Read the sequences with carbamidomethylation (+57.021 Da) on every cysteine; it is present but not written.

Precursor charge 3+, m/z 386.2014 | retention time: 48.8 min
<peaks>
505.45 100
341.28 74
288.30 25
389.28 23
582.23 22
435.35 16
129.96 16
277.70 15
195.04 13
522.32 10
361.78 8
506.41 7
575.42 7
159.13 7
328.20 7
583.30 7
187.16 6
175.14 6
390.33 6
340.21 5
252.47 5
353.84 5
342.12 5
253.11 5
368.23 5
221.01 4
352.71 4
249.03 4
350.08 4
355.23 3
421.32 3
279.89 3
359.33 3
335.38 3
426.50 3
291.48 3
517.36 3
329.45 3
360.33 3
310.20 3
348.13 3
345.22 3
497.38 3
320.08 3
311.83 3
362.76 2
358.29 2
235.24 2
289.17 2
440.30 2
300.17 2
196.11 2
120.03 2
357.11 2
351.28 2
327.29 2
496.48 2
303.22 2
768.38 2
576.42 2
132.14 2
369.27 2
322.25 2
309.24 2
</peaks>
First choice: YRDFWTLR [0.99]
Chemical formula: C55H77N15O13
Matched intensity: 26%
Source protein: Uncharacterized protein (TCDM_10537, V5D2Y5)
Location: 12-19
Species: Trypanosoma cruzi
Observed mass: 1155.582 Da
Residues the ladder does not order: R2-D3
Annotated peaks:
* 159.13 = W immonium
* 175.14 = y1
* 288.30 = y2
* 361.78 = y5++
* 389.28 = y3
* 390.33 = y3 isotope
* 435.35 = b3 or b6++
* 497.38 = y7++
* 575.42 = y4
* 576.42 = y4 isotope
* 582.23 = b4
* 583.30 = b4 isotope
* 768.38 = b5

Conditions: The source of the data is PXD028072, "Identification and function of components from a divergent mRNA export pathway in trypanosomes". Organism of origin: Trypanosoma cruzi Dm28c. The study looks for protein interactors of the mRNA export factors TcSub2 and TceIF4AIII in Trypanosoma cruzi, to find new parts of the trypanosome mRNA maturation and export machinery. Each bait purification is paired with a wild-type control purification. Recorded for this sample: strain: Dm28c; genotype: wild type. The peptides come from proteins digested with trypsin. Run on LTQ Orbitrap XL ETD. Fragment masses are of low resolution, good to about 0.5 m/z.